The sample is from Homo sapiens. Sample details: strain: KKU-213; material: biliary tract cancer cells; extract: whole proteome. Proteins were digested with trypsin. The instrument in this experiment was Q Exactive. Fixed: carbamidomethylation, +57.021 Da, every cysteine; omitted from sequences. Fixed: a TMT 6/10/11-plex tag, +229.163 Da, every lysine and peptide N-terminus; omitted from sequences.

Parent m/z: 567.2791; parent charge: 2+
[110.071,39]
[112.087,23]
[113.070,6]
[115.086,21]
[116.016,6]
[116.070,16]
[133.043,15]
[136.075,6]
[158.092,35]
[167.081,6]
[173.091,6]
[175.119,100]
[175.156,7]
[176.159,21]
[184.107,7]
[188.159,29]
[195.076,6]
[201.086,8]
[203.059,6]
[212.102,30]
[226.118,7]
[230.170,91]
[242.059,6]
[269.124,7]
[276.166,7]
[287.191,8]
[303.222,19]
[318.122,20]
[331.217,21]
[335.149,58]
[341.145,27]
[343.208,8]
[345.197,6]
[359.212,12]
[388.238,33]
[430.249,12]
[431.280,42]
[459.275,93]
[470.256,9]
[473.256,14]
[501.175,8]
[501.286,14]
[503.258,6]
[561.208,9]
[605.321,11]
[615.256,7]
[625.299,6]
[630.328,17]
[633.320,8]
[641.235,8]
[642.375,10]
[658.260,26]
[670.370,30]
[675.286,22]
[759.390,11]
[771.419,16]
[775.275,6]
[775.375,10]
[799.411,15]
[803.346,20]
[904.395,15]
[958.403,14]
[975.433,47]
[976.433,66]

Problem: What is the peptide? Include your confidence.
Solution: TGAPNECR
Reliability: good, 90%
Alternatives: none close

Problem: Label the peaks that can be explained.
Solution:
m/z 112.087: immonium R-NH3
m/z 133.043: immonium C(cam)
m/z 158.092: y1-NH3
m/z 175.119: y1
m/z 184.107: int PN-CO
m/z 212.102: int PN
m/z 226.118: int GAP
m/z 230.170: tag ion
m/z 303.222: a1
m/z 318.122: y2-NH3
m/z 331.217: b1
m/z 335.149: y2
m/z 341.145: int PNE
m/z 388.238: b2
m/z 431.280: a3
m/z 459.275: b3
m/z 501.175: int PNEC
m/z 561.208: y4-NH3
m/z 642.375: a5
m/z 658.260: y5-NH3
m/z 670.370: b5
m/z 675.286: y5
m/z 771.419: a6
m/z 799.411: b6
m/z 803.346: y7

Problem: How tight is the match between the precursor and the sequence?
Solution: Calculation gives m/z 567.2822, hence an error of -5.4 ppm.

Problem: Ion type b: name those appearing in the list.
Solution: b1, b2, b3, b5 and b6.

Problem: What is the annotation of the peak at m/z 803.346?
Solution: m/z 803.346, ion y7, the last 7 residues (GAPNECR), charge 1+.

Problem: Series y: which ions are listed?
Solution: y1, y2, y5 and y7.